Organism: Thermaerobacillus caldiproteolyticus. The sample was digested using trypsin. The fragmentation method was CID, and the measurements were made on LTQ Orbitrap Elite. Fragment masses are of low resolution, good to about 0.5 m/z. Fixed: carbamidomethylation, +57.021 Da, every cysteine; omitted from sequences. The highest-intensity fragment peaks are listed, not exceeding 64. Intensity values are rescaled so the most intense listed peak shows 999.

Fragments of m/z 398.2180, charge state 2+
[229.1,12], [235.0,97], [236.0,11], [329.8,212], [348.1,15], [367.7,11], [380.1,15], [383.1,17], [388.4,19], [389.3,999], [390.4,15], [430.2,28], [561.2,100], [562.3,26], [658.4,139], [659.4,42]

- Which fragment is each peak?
  - y4, 430.2
- y5 +M, 561.2
- y6 +P, 658.4
- y6²⁺, 329.8
- b2 +HP, 235.0
- precursor-H2O²⁺, 389.3
- y5 iso1, 562.3
- y6 iso1, 659.4

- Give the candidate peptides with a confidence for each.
  HPMAALR (0.95)

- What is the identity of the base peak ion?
  Peak m/z 389.3 -> precursor-H2O²⁺: the whole peptide after loss of water.

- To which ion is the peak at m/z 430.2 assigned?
  You are looking at y4 at m/z 430.2, which corresponds to the last 4 residues (AALR), charge 1+.